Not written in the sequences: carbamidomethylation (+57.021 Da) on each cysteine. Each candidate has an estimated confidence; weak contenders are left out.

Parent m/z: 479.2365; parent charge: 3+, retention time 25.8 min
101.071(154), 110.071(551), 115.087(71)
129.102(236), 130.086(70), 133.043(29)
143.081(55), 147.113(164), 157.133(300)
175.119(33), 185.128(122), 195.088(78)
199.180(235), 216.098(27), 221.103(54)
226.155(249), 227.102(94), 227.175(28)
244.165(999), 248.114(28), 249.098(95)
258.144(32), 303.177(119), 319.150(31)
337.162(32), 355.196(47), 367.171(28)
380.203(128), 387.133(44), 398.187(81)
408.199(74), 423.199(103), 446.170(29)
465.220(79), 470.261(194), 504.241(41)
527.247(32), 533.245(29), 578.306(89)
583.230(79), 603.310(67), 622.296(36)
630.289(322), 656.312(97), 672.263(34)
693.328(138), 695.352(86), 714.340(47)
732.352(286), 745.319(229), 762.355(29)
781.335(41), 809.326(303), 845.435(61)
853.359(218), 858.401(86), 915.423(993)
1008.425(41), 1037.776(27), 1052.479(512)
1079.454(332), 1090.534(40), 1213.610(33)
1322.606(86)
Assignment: IAAQHGIDCPEPK
Confidence in the match: 99%
Elemental formula: C61H98N18O20S; Calculated monoisotopic mass: 1434.6925 Da; Share of listed intensity explained: 66%; Bonds covered: 10 of 12; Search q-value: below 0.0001; From protein: Lysine--tRNA ligase (A0A3Q0KK01); Protein positions: 386-398; Residues whose order the peaks leave open: A3-Q4, P10-E11
What each peak is:
244.165 → y2
915.423 → y8
110.071 → imm. H
1052.479 → y9
630.289 → y5
157.133 → a2
226.155 → y2-H2O
129.102 → y1-H2O
745.319 → y6
470.261 → y4
147.113 → y1
101.071 → imm. Q
185.128 → b2
423.199 → int HGID
227.102 → int PE
578.306 → b6
858.401 → y7
1322.606 → y12
195.088 → int HG
408.199 → int AAQH
115.087 → int AA-CO
130.086 → y1-NH3
143.081 → int AA
355.196 → y3-H2O
387.133 → int CPE
337.162 → int AQH
446.170 → int GIDC
133.043 → imm. C(cam)
Further peaks fit a co-eluting peptide: IIEVNDQK, 2+, precursor 479.76. Ions: b2 227.175, y4 504.241, y5 603.310, y6 732.352, y7 845.435

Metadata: Sample source (organism): Schistosoma mansoni. Dissected worm fragments were sonicated, denatured with RapiGest, reduced, alkylated and trypsin-digested; 700 ng of peptides per run were separated over a 90 min gradient on a Q Exactive HF in positive mode with Top16 DDA. Recorded for this sample: material: esophageal fragment of adult worm; time: adult, 45 days after mouse infection. The peptides come from proteins digested with trypsin. For these measurements the instrument was Q Exactive HF.